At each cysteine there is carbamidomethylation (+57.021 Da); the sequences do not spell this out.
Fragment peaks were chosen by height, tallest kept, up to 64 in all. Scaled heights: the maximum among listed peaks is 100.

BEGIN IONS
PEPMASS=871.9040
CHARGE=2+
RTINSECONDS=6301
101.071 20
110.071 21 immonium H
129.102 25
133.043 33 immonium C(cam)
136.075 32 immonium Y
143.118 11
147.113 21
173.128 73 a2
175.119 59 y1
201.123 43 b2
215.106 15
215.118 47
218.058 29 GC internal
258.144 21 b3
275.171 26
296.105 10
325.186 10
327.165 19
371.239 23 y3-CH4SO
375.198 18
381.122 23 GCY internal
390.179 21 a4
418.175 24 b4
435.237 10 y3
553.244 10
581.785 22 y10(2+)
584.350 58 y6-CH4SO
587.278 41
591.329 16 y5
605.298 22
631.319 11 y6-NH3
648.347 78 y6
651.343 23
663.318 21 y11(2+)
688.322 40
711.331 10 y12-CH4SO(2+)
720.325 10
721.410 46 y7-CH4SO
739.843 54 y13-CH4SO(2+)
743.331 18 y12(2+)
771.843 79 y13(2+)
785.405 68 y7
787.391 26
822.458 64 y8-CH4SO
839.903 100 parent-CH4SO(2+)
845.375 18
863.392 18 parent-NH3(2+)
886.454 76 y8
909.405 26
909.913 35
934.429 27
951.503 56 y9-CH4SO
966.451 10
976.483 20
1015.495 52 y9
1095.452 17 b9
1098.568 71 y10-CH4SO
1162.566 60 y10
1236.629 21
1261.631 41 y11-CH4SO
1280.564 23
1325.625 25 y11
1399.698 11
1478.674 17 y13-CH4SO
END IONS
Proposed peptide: SLGCYFETHGGVM[Oxidation]IR
Assignment confidence: 99%
PTMs: oxidation on M13 | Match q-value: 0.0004 | Observed mass: 1741.793 Da

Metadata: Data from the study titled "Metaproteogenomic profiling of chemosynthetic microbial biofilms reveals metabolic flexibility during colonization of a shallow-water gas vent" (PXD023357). Sample details: organism: microbial mat metagenome (Epsilon- and Gammaproteobacteria); material: filamentous microbial biofilm; setting: shallow-water marine gas vent, about 3 m depth; extract: total protein, Laemmli buffer and urea, in-gel trypsin digest; method: label-free nanoLC-MS/MS, C18, Q Exactive HF, data-dependent acquisition. The enzyme used for digestion was trypsin.